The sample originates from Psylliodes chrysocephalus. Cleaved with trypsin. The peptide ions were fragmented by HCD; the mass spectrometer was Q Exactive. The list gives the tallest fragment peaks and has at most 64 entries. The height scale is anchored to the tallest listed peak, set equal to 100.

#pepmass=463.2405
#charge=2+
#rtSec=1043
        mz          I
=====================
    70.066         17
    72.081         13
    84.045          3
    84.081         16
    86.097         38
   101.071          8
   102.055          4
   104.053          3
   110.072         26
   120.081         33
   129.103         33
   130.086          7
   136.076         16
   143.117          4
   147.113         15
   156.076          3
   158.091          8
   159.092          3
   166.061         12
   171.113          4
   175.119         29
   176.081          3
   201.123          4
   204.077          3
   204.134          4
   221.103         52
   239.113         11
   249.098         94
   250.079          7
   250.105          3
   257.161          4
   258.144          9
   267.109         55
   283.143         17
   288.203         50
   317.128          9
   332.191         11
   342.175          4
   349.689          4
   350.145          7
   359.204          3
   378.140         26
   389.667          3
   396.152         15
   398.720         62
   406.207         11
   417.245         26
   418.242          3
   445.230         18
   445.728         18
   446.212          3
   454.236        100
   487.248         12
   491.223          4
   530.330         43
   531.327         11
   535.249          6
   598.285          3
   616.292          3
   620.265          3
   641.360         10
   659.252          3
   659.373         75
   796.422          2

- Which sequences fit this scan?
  {"EHELELR": "confident"}

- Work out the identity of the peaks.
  {"imm E-H2O": 84.045, "imm L/I": 86.097, "a1": 102.055, "imm H": 110.072, "y1-NH3": 158.091, "y1": 175.119, "a2": 239.113, "b2-H2O": 249.098, "b2": 267.109, "y2": 288.203, "b3-H2O": 378.140, "b3": 396.152, "y6++": 398.720, "y3": 417.245, "precursor-H2O++": 454.236, "b4-H2O": 491.223, "y4": 530.330, "b5-H2O": 620.265, "y5-H2O": 641.360, "y5": 659.373}

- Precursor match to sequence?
  Calculated m/z 463.2405 implies an error of -0.1 ppm.